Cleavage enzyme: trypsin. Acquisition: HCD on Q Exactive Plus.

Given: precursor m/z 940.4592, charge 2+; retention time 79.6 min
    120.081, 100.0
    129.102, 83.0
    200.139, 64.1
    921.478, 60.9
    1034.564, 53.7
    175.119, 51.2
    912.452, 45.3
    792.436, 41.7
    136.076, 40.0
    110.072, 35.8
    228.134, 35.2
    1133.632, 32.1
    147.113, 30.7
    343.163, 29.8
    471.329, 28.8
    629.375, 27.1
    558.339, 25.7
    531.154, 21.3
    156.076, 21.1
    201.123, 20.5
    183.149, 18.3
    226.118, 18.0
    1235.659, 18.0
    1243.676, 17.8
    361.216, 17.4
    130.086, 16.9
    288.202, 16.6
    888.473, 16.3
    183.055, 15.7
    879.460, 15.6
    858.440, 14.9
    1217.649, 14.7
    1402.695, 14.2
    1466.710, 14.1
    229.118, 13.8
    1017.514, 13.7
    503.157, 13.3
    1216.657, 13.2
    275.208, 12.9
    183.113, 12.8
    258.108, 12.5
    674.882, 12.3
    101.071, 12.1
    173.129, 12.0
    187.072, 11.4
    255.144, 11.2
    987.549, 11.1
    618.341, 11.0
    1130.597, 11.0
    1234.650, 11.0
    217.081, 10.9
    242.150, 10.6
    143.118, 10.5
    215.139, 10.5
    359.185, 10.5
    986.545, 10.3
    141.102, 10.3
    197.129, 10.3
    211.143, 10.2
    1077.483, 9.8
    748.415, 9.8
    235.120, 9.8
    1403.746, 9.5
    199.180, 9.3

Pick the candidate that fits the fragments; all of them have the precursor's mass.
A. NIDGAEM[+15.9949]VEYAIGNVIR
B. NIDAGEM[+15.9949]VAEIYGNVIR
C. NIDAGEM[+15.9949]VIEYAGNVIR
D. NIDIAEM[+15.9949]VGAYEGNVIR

Select C (NIDAGEM[+15.9949]VIEYAGNVIR). Tally of matched b and y ions: 7 for A, 8 for B, 10 for C and 6 for D.

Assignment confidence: highly likely, 90%
Explained peaks: 136.08 (imm. Y), 175.12 (y1), 200.14 (a2), 228.13 (b2), 258.11 (AGE internal), 288.20 (y2), 343.16 (b3), 558.34 (y5), 629.38 (y6), 792.44 (y7), 921.48 (y8), 1034.56 (y9), 1133.63 (y10)